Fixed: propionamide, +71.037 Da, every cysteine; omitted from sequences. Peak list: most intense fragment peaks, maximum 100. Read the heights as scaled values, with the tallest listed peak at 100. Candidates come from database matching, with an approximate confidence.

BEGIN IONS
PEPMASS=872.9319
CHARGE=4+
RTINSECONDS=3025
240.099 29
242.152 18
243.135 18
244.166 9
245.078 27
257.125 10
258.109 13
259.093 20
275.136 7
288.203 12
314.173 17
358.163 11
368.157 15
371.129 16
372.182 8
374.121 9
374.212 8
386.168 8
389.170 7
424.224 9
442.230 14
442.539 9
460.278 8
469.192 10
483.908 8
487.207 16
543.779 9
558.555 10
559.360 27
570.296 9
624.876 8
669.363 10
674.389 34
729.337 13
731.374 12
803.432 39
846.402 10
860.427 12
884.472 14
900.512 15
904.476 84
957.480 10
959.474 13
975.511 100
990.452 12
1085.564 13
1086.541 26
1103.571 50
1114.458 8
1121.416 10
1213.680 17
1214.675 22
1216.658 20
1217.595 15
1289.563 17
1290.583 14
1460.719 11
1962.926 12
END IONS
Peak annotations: y2 288.203 | y4 559.360 | y5 674.389 | y6 803.432 | y7 904.476 | y8 975.511 | y9 1103.571 | y10 1216.658 | y12 1460.719 | b3 314.173 | b4 442.230 | b5 570.296 | b6 669.363 | y9-H2O 1085.564 | y9-NH3 1086.541 | y9-NH3(2+) 543.779 | b4-H2O 424.224 | internal EQ-H2O 240.099 | internal QL 242.152 | internal LE 243.135 | internal ED 245.078 | internal QQ 257.125 | internal EQ 258.109 | internal EE 259.093 | internal VEE 358.163 | internal EQQ-H2O 368.157 | internal EDE 374.121 | internal EQQ 386.168 | internal ELED 487.207
Call: ALEQQVEEMKTQLEELEDELQATEDAK[Lactyl]LR
Reliability: toss-up
Competing matches: n/a

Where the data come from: Derived from Homo sapiens. Digest: trypsin. Fragmentation by HCD; spectra measured on Orbitrap Fusion.